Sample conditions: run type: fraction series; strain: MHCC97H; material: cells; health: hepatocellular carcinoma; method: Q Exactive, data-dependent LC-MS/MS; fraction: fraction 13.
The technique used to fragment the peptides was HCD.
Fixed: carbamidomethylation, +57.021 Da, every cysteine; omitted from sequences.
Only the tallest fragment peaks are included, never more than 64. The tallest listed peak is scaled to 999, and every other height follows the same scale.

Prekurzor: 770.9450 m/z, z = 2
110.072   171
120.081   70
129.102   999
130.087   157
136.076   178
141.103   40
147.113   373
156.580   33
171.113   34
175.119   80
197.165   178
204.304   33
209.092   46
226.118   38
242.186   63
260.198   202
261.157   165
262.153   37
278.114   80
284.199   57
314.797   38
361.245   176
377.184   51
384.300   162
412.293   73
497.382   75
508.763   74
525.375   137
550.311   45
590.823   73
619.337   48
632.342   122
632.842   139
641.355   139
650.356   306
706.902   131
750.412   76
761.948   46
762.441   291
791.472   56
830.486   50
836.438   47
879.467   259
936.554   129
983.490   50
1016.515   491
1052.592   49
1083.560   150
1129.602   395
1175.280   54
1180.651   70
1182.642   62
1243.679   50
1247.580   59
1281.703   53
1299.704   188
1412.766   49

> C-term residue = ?
It is lysine (K).

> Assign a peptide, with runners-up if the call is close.
KIGILHENFQTLK [confident, 99%]

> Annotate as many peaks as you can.
110.07: imm(H), 120.08: imm(F), 129.10: y1-H2O, 130.09: y1-NH3, 147.11: y1, 171.11: int IG, 242.19: b2, 260.20: y2, 284.20: int IGI, 361.25: y3, 377.18: int FQT, 384.30: a4, 412.29: b4, 497.38: a5, 508.76: y8 2+, 525.38: b5, 590.82: b10 2+, 619.34: y5-NH3, 632.34: b11-H2O 2+, 632.84: b11-NH3 2+, 641.36: b11 2+, 650.36: y11 2+, 706.90: y12 2+, 750.41: y6, 761.95: p-H2O 2+, 762.44: p-NH3 2+, 791.47: b7, 879.47: y7, 1016.52: y8, 1052.59: b9, 1129.60: y9, 1180.65: b10, 1281.70: b11, 1299.70: y11